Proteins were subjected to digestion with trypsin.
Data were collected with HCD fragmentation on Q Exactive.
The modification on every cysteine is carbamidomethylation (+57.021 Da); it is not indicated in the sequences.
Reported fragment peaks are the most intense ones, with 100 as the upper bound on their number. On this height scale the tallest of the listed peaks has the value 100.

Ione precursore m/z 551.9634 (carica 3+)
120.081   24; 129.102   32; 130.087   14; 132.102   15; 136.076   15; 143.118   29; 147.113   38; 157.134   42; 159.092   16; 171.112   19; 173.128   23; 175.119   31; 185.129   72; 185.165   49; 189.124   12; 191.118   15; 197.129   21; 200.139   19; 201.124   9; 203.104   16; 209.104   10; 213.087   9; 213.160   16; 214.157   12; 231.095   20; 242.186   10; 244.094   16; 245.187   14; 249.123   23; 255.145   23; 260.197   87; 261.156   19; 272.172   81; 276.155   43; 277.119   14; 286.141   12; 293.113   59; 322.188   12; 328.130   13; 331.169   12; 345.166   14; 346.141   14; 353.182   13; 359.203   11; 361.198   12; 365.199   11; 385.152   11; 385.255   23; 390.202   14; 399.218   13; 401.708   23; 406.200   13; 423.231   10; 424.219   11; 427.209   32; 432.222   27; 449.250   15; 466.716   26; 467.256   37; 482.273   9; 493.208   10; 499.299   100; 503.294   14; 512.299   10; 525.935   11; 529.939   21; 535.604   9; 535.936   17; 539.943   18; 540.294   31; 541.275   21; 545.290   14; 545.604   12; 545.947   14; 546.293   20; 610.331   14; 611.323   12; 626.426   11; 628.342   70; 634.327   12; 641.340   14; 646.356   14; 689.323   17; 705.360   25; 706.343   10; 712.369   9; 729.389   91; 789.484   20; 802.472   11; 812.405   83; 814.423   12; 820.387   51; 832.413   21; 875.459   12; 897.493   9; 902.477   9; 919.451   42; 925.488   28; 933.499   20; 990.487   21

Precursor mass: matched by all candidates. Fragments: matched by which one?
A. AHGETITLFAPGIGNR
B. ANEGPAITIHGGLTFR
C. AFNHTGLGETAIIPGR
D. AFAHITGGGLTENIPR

Which one? D, AFAHITGGGLTENIPR.

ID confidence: almost certain
Peak annotations: y4 499.299, y6 729.389, b9 812.405, y2 272.172, y5 628.342, b4 427.209, y1 175.119, b5 540.294, b10 925.488, F immonium 120.081, y2-NH3 255.145, y3 385.255, a2 191.118, b6 641.340, y5-H2O 610.331, internal AHI 322.188, y6²⁺ 365.199, a5 512.299, a10 897.493, y6-NH3 712.369, y4-NH3 482.273